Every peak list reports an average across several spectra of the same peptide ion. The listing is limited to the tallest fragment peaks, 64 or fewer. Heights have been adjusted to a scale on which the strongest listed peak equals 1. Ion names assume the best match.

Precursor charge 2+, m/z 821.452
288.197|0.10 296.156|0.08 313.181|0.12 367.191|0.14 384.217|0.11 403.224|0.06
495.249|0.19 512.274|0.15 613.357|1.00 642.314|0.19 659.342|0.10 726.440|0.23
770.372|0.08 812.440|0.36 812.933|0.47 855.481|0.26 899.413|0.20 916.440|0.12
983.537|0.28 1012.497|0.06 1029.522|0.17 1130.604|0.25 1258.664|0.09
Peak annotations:
| m/z | ion |
|---|---|
| 288.197 | y2 +LR |
| 403.224 | y3 +D |
| 613.357 | y5 +PL |
| 726.440 | y6 +I |
| 855.481 | y7 +E |
| 983.537 | y8 +Q |
| 1130.604 | y9 +F |
| 1258.664 | y10 +Q |
| 313.181 | b3 +QLA |
| 384.217 | b4 +A |
| 512.274 | b5 +Q |
| 659.342 | b6 +F |
| 916.440 | b8 +QE |
| 1029.522 | b9 +I |
| 296.156 | b3-NH3 |
| 367.191 | b4-NH3 |
| 495.249 | b5-NH3 |
| 642.314 | b6-NH3 |
| 770.372 | b7-NH3 |
| 899.413 | b8-NH3 |
| 1012.497 | b9-NH3 |
| 812.440 | p-H2O^2+ |
| 812.933 | p-NH3^2+ |
What it could be:
1) QLAAQFQEIPLDLR, probability 99%
Mods: none
Elemental formula: C74H120N20O22
Theoretical neutral mass: 1640.8886 Da
Order taken from the database: Q1-A3, P10-L11, L13-R14

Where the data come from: The specimen is from Zea mays. Fragmentation mode: CID.